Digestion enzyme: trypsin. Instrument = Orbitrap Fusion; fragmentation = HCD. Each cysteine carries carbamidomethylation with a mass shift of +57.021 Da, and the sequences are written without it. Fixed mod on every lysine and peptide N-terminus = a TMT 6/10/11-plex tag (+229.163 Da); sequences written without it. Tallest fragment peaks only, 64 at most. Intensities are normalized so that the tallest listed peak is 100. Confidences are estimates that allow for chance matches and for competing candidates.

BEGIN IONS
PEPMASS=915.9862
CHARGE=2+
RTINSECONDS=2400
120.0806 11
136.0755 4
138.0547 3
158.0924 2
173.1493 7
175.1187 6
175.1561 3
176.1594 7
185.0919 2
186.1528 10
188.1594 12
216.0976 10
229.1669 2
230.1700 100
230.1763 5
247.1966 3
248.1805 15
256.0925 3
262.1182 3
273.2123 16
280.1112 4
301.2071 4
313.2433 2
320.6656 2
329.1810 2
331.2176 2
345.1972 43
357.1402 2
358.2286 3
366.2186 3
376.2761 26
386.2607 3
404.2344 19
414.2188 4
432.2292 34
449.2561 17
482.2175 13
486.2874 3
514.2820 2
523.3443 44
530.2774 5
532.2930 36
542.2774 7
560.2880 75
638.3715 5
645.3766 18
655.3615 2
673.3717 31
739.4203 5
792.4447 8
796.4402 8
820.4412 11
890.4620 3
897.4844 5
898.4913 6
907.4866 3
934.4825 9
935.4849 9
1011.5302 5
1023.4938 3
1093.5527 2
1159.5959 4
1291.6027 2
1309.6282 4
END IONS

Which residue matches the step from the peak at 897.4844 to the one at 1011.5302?
Spacing 114.0458 -> asparagine (N), residue mass 114.0429.

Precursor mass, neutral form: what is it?
M = (m/z − 1.00728) × 2 = 1829.958 Da.

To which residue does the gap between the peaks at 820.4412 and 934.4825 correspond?
The peaks are 114.0413 apart, matching asparagine (N) with residue mass 114.0429.

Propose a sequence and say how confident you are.
* DSQLFNTGTDFK (0.99)

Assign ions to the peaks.
230.1700: whole tag, 560.2880: b3, 523.3443: y2, 345.1972: b1, 532.2930: a3, 432.2292: b2, 673.3717: b4, 376.2761: y1, 404.2344: a2, 645.3766: a4, 820.4412: b5, 120.0806: immonium F, 216.0976: internal-SQ, 935.4849: b6+i, 934.4825: b6, 792.4447: a5, 796.4402: y5, 542.2774: b3-H2O, 638.3715: y3, 739.4203: y4, 1011.5302: y7, 897.4844: y6, 414.2188: b2-H2O, 262.1182: internal-FN, 1291.6027: b10-NH3, 655.3615: b4-H2O, 329.1810: internal-SQL